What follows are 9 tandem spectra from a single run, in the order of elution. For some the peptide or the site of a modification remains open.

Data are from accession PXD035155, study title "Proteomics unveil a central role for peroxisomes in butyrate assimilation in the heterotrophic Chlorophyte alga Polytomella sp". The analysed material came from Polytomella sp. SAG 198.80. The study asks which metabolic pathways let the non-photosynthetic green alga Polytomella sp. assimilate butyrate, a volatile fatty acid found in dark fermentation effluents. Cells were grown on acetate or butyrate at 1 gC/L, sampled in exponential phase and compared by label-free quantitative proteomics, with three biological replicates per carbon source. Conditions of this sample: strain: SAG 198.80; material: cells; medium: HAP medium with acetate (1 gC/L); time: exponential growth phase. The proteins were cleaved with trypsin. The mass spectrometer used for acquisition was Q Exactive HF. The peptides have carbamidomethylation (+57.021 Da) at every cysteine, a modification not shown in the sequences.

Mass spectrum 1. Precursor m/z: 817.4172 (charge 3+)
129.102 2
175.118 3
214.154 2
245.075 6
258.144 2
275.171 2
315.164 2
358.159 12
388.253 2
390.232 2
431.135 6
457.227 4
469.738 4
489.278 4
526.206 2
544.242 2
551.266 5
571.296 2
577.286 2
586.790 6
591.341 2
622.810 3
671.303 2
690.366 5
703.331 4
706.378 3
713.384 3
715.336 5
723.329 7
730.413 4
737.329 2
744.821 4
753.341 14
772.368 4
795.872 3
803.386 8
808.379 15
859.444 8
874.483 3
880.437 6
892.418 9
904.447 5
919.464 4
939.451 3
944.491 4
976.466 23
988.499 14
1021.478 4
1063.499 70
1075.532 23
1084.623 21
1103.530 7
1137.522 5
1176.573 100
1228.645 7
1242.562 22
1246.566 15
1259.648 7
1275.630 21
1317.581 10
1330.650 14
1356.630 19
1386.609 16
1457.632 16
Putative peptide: QLLATYHEYAALSEEQIKADR selected as M+1
How sure: highly likely, 90%
Share of listed intensity explained: 17%
Source protein: acetyl-CoA carboxytransferase (PPAR00522_LOCUS15319, A0A7S0YKQ0)
Location: 366-386
Order not shown by the fragments: Q1-Y6, H7-A10, A11-L12, Q16-I17, K18-D20
Annotation:
| m/z | ion |
|---|---|
| 175.12 | y1 |
| 214.15 | a2 |
| 469.74 | b8-18(2+) |
| 489.28 | y4 |
| 551.27 | b9-18(2+) |
| 586.79 | b10-18(2+) |
| 622.81 | b11-17(2+) |
| 690.37 | b6 |
| 713.38 | y6-17 |
| 730.41 | y6 |
| 803.39 | y14-17(2+) |
| 859.44 | y7 |
| 880.44 | y15(2+) |
| 939.45 | b8-17 |
| 988.50 | y8 |
| 1075.53 | y9 |
| 1259.65 | y11 |

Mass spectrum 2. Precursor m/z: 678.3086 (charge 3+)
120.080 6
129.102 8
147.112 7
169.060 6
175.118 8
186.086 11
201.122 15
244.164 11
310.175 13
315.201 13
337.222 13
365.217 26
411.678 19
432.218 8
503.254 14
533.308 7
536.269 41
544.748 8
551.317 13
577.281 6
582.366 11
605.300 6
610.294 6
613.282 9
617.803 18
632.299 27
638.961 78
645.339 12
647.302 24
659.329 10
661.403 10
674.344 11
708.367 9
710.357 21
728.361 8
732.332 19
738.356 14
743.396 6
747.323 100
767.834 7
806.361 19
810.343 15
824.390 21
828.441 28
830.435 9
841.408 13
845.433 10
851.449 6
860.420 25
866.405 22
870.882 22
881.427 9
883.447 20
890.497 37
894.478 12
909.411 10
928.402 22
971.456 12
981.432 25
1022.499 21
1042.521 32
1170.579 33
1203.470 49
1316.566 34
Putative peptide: DFRFDEVLADSCREDR selected as M+3
How sure: more likely than not, 80%
Annotation:
| m/z | ion |
|---|---|
| 120.08 | imm. F |
| 175.12 | y1 |
| 411.68 | y6(2+) |
| 638.96 | y15(3+) |
| 806.36 | b13(2+) |
| 810.34 | b6 |
| 870.88 | b14(2+) |
| 909.41 | b7 |
| 928.40 | b15(2+) |
| 1022.50 | b8 |

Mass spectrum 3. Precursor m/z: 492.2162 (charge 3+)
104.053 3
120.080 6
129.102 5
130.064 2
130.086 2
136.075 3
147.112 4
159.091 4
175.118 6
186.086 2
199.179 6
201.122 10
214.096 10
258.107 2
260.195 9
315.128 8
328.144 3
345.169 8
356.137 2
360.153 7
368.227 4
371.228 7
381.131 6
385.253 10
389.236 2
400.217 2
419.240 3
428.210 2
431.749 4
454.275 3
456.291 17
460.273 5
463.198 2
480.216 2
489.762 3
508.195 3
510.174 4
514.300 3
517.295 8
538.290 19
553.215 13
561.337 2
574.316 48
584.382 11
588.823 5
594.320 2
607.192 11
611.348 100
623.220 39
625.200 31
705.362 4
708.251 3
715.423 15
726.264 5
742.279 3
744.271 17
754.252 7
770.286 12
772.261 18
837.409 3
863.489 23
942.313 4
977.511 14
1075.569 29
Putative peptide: DLQEDFMGGAELK and a sodium ion in place of a proton (+21.982 Da), position not fixed by the fragments
How sure: highly likely, 90%
Source protein: Elongation factor Tu, chloroplastic (PPAR00522_LOCUS3207, A0A6U0UDS7)
Location: 546-558
Annotation:
| m/z | ion |
|---|---|
| 104.05 | imm. M |
| 120.08 | imm. F |
| 129.10 | y1-18 |
| 130.09 | y1-17 |
| 147.11 | y1 |
| 186.09 | GGA internal |
| 201.12 | a2 |
| 258.11 | GAE internal |
| 260.20 | y2 |
| 315.13 | GGAE internal |
| 371.23 | y3-18 |
| 389.24 | y3 |
| 460.27 | y4 |
| 508.20 | b4 |
| 517.30 | y5 |
| 574.32 | y6 |
| 623.22 | b5 |
| 705.36 | y7 |
| 770.29 | b6 |

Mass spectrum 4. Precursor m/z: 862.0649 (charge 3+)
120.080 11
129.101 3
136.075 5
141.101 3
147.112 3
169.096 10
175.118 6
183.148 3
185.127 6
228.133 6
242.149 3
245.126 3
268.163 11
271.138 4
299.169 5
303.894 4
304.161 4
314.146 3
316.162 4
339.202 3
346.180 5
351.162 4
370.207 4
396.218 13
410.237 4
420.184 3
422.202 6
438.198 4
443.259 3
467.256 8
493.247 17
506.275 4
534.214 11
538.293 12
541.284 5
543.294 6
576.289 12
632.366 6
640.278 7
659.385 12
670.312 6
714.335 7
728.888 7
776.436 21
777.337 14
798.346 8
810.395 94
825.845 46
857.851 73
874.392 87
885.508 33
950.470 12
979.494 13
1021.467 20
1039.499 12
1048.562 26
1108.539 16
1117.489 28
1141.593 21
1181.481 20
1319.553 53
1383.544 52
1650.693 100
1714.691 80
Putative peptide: IAFPAVQAAPSFSDCFPHM[Oxidation]FGNR selected as M+1
How sure: highly likely, 90%
Alternative assignments: IAFPAVQ[Deamidated]AAPSFSDCFPHM[Oxidation]FGNR [less likely, 10%]
Share of listed intensity explained: 68%
Source protein: Tryptophan--tRNA ligase, cytoplasmic (PPAR00522_LOCUS8637, A0A7S0YEQ1)
Location: 206-228
Order not shown by the fragments: I1-A2, F3-A9, P10-F12, S13-D14, G21-N22
Annotation under the best match:
| m/z | ion |
|---|---|
| 120.08 | imm. F |
| 175.12 | y1 |
| 185.13 | b2 |
| 268.16 | PAV internal |
| 271.14 | QAA internal |
| 299.17 | AVQ internal |
| 316.16 | AFP internal |
| 346.18 | y3 |
| 370.21 | AVQA internal |
| 396.22 | PAVQ internal |
| 467.26 | PAVQA internal |
| 493.25 | y4 |
| 534.21 | PSFSD internal |
| 538.29 | PAVQAA internal |
| 640.28 | y5 |
| 777.34 | y6 |
| 810.40 | y7-64 |
| 857.85 | y14(2+) |
| 874.39 | y7 |
| 1021.47 | y8 |
| 1117.49 | y20-18(2+) |
| 1181.48 | y9 |
| 1319.55 | y11-64 |
| 1383.54 | y11 |
| 1650.69 | y14-64 |
| 1714.69 | y14 |

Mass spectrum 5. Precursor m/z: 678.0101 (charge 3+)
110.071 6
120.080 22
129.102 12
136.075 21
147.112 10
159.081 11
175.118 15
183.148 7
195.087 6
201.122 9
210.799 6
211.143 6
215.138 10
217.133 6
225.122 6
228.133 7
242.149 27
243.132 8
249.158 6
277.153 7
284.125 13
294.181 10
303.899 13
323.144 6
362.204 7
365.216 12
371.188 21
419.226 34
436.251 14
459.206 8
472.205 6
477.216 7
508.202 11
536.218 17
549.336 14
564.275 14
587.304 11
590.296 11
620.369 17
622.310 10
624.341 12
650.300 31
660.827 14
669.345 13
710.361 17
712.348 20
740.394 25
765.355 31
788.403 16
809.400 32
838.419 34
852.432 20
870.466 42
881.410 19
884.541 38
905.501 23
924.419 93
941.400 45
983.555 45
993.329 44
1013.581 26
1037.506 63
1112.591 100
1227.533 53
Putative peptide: LNQEGEPILIDDESLFAK selected as M+1
How sure: more likely than not, 80%
Alternative assignments: LNQ[Deamidated]EGEPILIDDESLFAK [less likely, 5%]
Source protein: Chloride conductance regulatory protein ICln (PPAR00522_LOCUS6653, A0A7S0URW6)
Location: 18-35
Annotation under the best match:
| m/z | ion |
|---|---|
| 120.08 | imm. F |
| 129.10 | y1-18 |
| 147.11 | y1 |
| 201.12 | y2-17 |
| 228.13 | b2 |
| 284.13 | GEP internal |
| 365.22 | y3 |
| 419.23 | SLFA internal |
| 809.40 | y7 |
| 838.42 | y15(2+) |
| 924.42 | y8 |
| 1037.51 | y9 |

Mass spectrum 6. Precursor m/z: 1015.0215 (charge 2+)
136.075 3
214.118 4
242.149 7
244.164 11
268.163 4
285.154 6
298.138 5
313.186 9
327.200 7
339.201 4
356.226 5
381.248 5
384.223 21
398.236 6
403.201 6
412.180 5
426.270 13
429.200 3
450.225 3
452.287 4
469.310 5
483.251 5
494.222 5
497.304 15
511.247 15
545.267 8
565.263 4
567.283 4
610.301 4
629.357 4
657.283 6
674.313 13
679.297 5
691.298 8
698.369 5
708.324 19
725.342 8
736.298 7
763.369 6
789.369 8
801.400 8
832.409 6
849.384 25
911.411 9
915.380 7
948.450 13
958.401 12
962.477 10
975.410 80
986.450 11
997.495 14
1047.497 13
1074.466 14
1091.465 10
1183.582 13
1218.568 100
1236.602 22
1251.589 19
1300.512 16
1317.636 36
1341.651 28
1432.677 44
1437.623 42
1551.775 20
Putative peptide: AVAAALVDVPEANVYWDPK selected as M+1
How sure: almost certain, 99%
Share of listed intensity explained: 40%
Source protein: 2-oxoacid dehydrogenase acyltransferase catalytic domain-containing protein (PPAR00522_LOCUS17637, A0A7S0VF04)
Location: 95-113
Order not shown by the fragments: A1-A3, P10-V14, W16-D17, P18-K19
Annotation:
| m/z | ion |
|---|---|
| 136.08 | imm. Y |
| 214.12 | AAA internal |
| 242.15 | b3 |
| 244.16 | y2 |
| 285.15 | ANV internal |
| 298.14 | PEA internal |
| 313.19 | b4 |
| 327.20 | AAAL internal |
| 356.23 | a5 |
| 384.22 | b5 |
| 412.18 | PEAN internal |
| 469.31 | a6 |
| 497.30 | b6 |
| 511.25 | PEANV internal |
| 545.27 | y4 |
| 674.31 | PEANVY internal |
| 691.30 | y5-17 |
| 708.32 | y5 |
| 1218.57 | y10 |
| 1317.64 | y11 |
| 1432.68 | y12 |

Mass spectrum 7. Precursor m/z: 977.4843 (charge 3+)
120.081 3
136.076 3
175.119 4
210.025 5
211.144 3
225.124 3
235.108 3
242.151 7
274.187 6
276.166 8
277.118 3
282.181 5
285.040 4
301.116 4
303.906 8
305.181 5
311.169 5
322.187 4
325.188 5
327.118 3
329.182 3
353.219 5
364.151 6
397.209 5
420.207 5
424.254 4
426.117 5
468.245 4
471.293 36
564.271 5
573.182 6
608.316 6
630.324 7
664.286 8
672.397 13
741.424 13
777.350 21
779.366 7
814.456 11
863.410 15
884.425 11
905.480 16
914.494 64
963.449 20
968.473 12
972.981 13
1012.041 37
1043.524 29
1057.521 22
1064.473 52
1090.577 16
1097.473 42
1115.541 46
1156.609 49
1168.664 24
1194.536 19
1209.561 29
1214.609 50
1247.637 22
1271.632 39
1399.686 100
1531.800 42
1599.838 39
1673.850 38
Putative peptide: LQSFEWDPIAAASIGQVHCATLLDGTK selected as M+2
How sure: highly likely, 85%
Share of listed intensity explained: 30%
Source protein: ABC1 atypical kinase-like domain-containing protein (PPAR00522_LOCUS17389, A0A7S0VAZ4)
Location: 358-384
Order not shown by the fragments: L1-Q2, F4-D7, P8-A12, S13-I14, G15-Q16, H18-L23, G25-K27
Annotation:
| m/z | ion |
|---|---|
| 120.08 | imm. F |
| 225.12 | b2-17 |
| 242.15 | b2 |
| 282.18 | PIA internal |
| 305.18 | y3 |
| 311.17 | b3-18 |
| 329.18 | b3 |
| 353.22 | PIAA internal |
| 364.15 | SFE internal |
| 397.21 | DPIA internal |
| 420.21 | y4 |
| 424.25 | PIAAA internal |
| 1012.04 | y20(2+) |
| 1115.54 | y10 |
| 1214.61 | y11 |
| 1399.69 | y13 |
| 1599.84 | y15 |

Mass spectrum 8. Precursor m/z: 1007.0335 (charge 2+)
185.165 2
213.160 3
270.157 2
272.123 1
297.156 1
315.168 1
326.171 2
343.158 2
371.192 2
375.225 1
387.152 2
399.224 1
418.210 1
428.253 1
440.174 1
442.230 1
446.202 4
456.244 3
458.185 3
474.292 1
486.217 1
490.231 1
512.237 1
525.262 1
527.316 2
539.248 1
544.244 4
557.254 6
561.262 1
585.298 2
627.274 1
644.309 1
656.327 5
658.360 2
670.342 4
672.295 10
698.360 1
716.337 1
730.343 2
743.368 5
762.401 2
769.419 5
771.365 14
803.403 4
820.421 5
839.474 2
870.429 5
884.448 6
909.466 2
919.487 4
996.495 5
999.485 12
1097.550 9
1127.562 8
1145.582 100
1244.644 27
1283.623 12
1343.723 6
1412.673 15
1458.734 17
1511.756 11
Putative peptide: IVADGVDVVPEVW[Dioxidation]QVLDK
How sure: highly likely, 90%
Precursor mass error: +2.9 ppm
Share of listed intensity explained: 64%
Order not shown by the fragments: I1-V2, A3-D4, P10-E11, W13-Q14, L16-K18
Annotation:
| m/z | ion |
|---|---|
| 185.17 | a2 |
| 213.16 | b2 |
| 272.12 | DGV internal |
| 326.17 | VPE internal |
| 343.16 | VADG internal |
| 371.19 | GVDV internal |
| 375.23 | y3 |
| 387.15 | DGVD internal |
| 399.22 | b4 |
| 428.25 | a5 |
| 446.20 | VW[Dioxidation]Q internal |
| 456.24 | b5 |
| 474.29 | y4 |
| 670.34 | b7 |
| 672.30 | PEVW[Dioxidation]Q internal |
| 769.42 | b8 |
| 771.37 | PEVW[Dioxidation]QV internal |
| 803.40 | y6-17 |
| 820.42 | y6 |
| 919.49 | y7 |
| 1127.56 | y9-18 |
| 1145.58 | y9 |
| 1244.64 | y10 |
| 1343.72 | y11 |
| 1458.73 | y12 |

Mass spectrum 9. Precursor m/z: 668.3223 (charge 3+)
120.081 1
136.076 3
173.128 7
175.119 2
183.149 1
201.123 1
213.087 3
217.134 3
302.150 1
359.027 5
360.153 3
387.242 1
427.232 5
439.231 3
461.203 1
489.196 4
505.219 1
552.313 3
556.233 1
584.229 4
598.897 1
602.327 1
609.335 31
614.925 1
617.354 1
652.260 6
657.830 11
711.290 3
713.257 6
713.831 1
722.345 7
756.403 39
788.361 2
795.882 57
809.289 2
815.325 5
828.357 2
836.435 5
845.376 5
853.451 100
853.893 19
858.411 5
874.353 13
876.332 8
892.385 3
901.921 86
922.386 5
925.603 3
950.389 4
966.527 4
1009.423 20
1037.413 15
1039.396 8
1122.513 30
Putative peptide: SLPDFEYYLPFGLTYR plus a sodium ion in place of a proton (+21.982 Da), site not determined
How sure: highly likely, 90%
Source protein: Uncharacterized protein (PPAR00522_LOCUS2474, A0A7S0YAP9)
Location: 28-43
Annotation:
| m/z | ion |
|---|---|
| 120.08 | imm. F |
| 136.08 | imm. Y |
| 173.13 | a2 |
| 175.12 | y1 |
| 201.12 | b2 |
| 213.09 | PD internal |
| 302.15 | PFG internal |
| 360.15 | PDF internal |
| 427.23 | y7(2+) |
| 439.23 | y3 |
| 552.31 | y4 |
| 609.34 | y5 |
| 711.29 | b6 |
| 713.83 | y11-17(2+) |
| 722.35 | y11(2+) |
| 756.40 | y6 |
| 795.88 | y12(2+) |
| 836.44 | y7-17 |
| 853.45 | y7 |
| 874.35 | b7 |
| 901.92 | y14(2+) |
| 966.53 | y8 |
| 1009.42 | a8 |
| 1037.41 | b8 |